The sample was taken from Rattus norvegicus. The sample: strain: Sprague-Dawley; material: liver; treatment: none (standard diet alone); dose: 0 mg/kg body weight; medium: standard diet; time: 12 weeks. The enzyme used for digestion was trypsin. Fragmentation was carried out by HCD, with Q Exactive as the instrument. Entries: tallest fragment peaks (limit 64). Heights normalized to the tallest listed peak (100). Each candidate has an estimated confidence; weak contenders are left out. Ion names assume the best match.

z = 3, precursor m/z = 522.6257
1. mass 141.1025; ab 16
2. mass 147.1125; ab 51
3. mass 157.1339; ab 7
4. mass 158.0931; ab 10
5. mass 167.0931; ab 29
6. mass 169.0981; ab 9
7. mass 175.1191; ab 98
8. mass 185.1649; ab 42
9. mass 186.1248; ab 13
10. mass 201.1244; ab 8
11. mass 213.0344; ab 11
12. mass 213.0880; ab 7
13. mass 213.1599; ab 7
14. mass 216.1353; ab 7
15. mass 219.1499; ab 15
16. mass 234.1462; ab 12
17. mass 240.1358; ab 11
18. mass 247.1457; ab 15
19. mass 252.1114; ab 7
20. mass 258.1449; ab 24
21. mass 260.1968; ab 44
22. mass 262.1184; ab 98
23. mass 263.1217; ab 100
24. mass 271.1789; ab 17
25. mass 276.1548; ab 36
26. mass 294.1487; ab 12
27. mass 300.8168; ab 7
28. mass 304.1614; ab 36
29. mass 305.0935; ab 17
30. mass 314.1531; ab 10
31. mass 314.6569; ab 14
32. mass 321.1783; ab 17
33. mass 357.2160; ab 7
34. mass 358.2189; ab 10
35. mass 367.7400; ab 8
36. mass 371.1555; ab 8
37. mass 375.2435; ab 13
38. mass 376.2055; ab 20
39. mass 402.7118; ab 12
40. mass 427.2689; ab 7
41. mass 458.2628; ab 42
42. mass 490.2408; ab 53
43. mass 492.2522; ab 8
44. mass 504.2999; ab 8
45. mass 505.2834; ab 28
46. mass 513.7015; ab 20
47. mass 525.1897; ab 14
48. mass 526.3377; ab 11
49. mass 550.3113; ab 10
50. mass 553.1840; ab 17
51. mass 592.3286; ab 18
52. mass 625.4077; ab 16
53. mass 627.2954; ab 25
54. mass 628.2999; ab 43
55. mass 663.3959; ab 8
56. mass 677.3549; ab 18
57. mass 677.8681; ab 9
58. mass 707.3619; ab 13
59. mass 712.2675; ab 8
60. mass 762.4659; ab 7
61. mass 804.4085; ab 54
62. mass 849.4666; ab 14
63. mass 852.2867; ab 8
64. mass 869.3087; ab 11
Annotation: y1 (147.1125), y2 (234.1462), y3 (321.1783), y6 (592.3286), y7 (707.3619), y8 (804.4085), y8 2+ (402.7118), y12 2+ (677.3549), b2 (213.1599), b4 (526.3377), b5 (625.4077), b6 (762.4659), y2-H2O (216.1353), a2 (185.1649), GIS-H2O internal (240.1358), GIS internal (258.1449), PDTG internal (371.1555), LK[Carbamidomethyl]Q internal (427.2689), K[Carbamidomethyl]QVH internal (550.3113)
Proposed sequence: VLK[Carbamidomethyl]QVHPDTGISSK (confidence 0.70); alternatively other (confidence 0.30)